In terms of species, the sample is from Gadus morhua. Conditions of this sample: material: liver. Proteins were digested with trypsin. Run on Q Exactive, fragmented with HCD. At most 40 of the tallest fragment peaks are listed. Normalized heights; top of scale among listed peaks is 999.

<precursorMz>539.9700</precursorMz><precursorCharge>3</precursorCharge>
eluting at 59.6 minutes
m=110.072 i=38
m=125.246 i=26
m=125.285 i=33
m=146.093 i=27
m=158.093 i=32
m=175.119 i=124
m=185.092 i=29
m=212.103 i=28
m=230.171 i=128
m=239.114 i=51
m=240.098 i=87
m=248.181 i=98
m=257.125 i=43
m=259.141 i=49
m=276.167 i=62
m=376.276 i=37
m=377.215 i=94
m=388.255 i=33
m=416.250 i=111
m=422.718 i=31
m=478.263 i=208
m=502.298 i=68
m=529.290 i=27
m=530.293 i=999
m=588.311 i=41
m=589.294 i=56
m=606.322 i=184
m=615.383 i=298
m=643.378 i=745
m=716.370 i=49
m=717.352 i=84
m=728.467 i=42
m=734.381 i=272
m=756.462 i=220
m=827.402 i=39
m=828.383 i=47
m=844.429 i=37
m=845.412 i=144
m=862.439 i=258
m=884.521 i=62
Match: [TMT6plex]-WNLLQQQTTTR - 99%
Error: +2.7 ppm; Bonds covered: 10 of 10; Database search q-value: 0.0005; Measured neutral mass: 1616.888 Da; Order taken from the database: none
Assignments: 158.09 = y1-NH3+ | 175.12 = y1+ | 230.17 = intact tag | 257.13 = internal QQ | 259.14 = y2-NH3+ | 276.17 = y2+ | 377.22 = y3+ | 388.26 = a1+ | 416.25 = b1+ | 422.72 = y7-H2O++ | 478.26 = y4+ | 502.30 = a2+ | 530.29 = b2+ | 588.31 = y5-H2O+ | 589.29 = y5-NH3+ | 606.32 = y5+ | 615.38 = a3+ | 643.38 = b3+ | 716.37 = y6-H2O+ | 717.35 = y6-NH3+ | 728.47 = a4+ | 734.38 = y6+ | 756.46 = b4+ | 844.43 = y7-H2O+ | 845.41 = y7-NH3+ | 862.44 = y7+ | 884.52 = b5+